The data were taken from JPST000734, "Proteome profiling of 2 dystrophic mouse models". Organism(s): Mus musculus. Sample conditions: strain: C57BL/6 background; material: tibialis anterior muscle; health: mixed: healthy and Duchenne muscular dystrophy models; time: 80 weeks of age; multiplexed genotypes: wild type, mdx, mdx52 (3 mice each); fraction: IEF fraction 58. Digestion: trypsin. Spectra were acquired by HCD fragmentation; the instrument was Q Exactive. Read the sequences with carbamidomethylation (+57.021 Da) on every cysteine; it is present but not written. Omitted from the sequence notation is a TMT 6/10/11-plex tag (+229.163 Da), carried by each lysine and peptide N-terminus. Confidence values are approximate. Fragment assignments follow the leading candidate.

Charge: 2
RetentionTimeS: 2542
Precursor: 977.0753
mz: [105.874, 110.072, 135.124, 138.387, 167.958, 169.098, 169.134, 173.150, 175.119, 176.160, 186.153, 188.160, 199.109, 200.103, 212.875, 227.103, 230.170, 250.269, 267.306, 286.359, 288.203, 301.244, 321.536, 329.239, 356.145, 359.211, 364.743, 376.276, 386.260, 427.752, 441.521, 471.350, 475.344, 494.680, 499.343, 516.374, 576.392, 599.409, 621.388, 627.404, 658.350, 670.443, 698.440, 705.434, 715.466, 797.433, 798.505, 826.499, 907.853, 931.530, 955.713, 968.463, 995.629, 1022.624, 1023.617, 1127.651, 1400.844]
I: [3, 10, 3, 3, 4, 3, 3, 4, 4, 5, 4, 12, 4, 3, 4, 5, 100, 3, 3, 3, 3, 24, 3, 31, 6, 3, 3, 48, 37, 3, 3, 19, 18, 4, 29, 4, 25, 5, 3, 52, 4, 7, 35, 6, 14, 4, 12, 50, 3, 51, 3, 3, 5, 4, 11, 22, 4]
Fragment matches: 376.28 -> y1 | 475.34 -> y2 | 576.39 -> y3 | 705.43 -> y4 | 931.53 -> y6 | 1127.65 -> y8 | 329.24 -> b1 | 386.26 -> b2 | 499.34 -> b3 | 627.40 -> b4 | 698.44 -> b5 | 826.50 -> b6 | 1022.62 -> b8 | 301.24 -> a1 | 471.35 -> a3 | 599.41 -> a4 | 670.44 -> a5 | 798.51 -> a6 | 199.11 -> internal PE-CO | 200.10 -> internal QA | 227.10 -> internal PE | 356.15 -> internal PEE | 230.17 -> whole tag
Possible sequences:
1) VGLQAQPVPEETVK	99%
Formula: C82[13C]8H151N19[15N]2O26 | Theoretical neutral mass: 1952.1348 Da | Share of listed intensity explained: 80% | Organism: Mus musculus | Observed mass: 1952.136 Da